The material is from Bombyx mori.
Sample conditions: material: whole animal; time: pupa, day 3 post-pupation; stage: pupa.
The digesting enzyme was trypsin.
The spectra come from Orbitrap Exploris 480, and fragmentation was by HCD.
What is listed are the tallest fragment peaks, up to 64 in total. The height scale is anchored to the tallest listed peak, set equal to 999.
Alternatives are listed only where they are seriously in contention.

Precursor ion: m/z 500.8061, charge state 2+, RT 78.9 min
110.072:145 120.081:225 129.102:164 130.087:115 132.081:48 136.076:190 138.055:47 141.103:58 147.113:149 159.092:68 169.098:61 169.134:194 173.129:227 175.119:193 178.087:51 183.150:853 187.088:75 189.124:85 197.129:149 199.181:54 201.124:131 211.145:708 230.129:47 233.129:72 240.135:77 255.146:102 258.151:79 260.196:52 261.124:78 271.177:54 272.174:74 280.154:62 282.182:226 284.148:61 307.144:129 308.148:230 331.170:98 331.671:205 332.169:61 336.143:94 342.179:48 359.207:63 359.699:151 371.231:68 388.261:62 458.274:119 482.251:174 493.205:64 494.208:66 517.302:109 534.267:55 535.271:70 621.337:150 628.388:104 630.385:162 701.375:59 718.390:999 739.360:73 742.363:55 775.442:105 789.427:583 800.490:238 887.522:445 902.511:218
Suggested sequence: ISGLLEQLK (0.99)
Mods: none
Elemental formula: C45H81N11O14
Theoretical neutral mass: 999.5964 Da
Precursor error: +1.2 ppm
Intensity explained: 20%
Backbone bonds with an ion: 7 of 8
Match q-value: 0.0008
Order taken from the database: G3-L4
Identified fragments:
129.102 → y1-H2O
130.087 → y1-NH3
147.113 → y1
173.129 → a2
201.124 → b2
240.135 → b3-H2O
260.196 → y2
371.231 → b4
388.261 → y3
517.302 → y4
630.385 → y5
800.490 → y7
887.522 → y8